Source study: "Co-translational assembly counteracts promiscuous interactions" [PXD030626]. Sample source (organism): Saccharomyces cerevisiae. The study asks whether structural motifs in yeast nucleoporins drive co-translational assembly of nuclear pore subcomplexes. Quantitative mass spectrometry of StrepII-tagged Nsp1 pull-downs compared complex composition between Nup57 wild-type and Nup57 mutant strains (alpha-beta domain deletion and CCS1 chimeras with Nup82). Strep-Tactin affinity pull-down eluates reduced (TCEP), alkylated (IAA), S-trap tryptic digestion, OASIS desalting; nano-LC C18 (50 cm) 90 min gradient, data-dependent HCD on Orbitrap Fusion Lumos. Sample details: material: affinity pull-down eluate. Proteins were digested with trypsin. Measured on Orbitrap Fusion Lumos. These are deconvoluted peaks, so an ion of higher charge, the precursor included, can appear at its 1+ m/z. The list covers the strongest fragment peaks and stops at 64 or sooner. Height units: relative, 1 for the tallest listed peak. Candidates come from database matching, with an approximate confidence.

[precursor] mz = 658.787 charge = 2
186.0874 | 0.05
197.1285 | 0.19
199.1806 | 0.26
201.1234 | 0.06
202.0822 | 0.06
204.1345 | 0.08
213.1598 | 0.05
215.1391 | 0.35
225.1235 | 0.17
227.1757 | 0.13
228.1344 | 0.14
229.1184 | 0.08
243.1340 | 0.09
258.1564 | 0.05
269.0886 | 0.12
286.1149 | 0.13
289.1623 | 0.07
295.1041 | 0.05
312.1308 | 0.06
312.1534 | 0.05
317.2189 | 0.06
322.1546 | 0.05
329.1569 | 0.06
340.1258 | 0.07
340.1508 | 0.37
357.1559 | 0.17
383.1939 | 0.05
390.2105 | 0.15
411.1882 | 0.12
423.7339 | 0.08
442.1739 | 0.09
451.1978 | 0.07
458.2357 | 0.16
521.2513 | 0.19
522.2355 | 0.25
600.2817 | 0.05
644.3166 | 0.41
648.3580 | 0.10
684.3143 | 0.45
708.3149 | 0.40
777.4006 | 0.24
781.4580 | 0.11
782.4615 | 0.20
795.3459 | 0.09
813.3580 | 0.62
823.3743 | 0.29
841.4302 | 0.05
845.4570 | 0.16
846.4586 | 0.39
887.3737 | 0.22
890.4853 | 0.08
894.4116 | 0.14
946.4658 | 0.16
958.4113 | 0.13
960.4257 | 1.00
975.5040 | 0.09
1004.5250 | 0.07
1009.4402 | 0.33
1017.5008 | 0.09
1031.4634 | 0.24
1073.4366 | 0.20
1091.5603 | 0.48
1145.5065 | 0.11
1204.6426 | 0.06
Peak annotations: 289.1623 is y3 | 390.2105 is y4 | 521.2513 is y5 | 684.3143 is y6 | 813.3580 is y7 | 960.4257 is y8 | 1031.4634 is y9 | 1145.5065 is y10 | 286.1149 is b3 | 357.1559 is b4 | 795.3459 is y7-H2O | 269.0886 is b3-NH3 | 340.1258 is b4-NH3 | 329.1569 is a4
First choice: GNNAFEYMTGGR 99%
Modifications: none | Formula: C55H81N17O19S | Calculated monoisotopic mass: 1315.5615 Da | Bonds covered: 8 of 11 | Measured neutral mass: 1315.559 Da | Order taken from the database: G1-N2, G10-R12